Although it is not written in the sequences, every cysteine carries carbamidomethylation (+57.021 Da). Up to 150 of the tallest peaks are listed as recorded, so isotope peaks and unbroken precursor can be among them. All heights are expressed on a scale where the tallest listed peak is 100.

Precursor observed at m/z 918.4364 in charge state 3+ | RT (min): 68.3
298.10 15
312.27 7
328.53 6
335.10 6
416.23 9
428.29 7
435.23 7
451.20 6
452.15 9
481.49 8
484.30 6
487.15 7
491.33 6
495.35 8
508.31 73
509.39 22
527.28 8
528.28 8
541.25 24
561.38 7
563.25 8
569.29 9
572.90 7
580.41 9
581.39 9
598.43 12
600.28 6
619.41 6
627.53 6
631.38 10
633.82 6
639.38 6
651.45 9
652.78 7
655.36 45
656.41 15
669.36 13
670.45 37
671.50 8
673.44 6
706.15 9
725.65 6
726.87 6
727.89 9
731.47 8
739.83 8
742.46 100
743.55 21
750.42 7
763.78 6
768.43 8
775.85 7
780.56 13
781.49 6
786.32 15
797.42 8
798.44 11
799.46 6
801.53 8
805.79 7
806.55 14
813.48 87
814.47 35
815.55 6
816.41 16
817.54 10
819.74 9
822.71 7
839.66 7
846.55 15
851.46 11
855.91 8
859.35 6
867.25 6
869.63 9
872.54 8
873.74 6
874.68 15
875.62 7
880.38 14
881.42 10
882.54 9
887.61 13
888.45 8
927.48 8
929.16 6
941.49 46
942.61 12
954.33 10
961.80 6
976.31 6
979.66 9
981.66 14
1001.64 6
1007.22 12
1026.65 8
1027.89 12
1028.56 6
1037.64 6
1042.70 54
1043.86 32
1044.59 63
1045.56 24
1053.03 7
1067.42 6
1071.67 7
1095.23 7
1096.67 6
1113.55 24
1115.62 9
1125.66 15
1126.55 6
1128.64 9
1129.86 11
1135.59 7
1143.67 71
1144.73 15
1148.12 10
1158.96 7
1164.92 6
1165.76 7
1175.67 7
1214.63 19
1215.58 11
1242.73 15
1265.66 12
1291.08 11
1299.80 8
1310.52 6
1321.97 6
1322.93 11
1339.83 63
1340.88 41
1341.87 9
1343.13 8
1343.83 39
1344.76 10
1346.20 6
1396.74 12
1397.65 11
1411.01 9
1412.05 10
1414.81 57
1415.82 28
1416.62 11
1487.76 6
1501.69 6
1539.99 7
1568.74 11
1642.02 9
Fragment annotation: y6 742.46 | y7 813.48 | y4 508.31 | b10 1143.67 | y12 1339.83 | b9 1044.59 | b13 1414.81 | y9 1042.70 | y8 941.49 | y5 655.36 | y12 isotope 1340.88 | b12 1343.83 | y12^2 670.45 | y7 isotope 814.47 | y9 isotope 1043.86 | b13 isotope 1415.82 | b9 isotope 1045.56 | b5 541.25 | y10 1113.55 | y4 isotope 509.39 | y6 isotope 743.55 | b11 1214.63 | b7 816.41 | y11 1242.73 | b10 isotope 1144.73 | b3 298.10 | y5 isotope 656.41 | b10-H2O 1125.66 | b6 669.36 | y8 isotope 942.61 | b11 isotope 1215.58 | b7-H2O 798.44 | b7 isotope 817.54 | b12 isotope 1344.76 | y13^2 706.15 | y22^3 819.74 | y14 1539.99 | y2 312.27 | y4-NH3 491.33 | y21^2 1164.92
Top candidate: [Gln->pyro-Glu]-QEGKDQFVEVAEAPEATQASFPVHR - high
Theoretical neutral mass: 2752.3093 Da; Precursor error: -7.9 ppm; Bonds covered: 19 of 24; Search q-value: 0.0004; Protein match: Ig-like domain-containing protein (JEQ12_005802, A0A836CZR9); Observed mass: 2752.287 Da

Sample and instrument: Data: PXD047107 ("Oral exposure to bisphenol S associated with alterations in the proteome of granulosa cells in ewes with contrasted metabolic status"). Origin (species): Ovis aries. The sample: strain: Ile-de-France; material: granulosa cells from preovulatory follicles; fraction: gel band 1. Protein digestion was performed with trypsin. Tandem mass spectra were obtained on LTQ Orbitrap Velos. The fragment scans are low resolution (about ±0.5 m/z).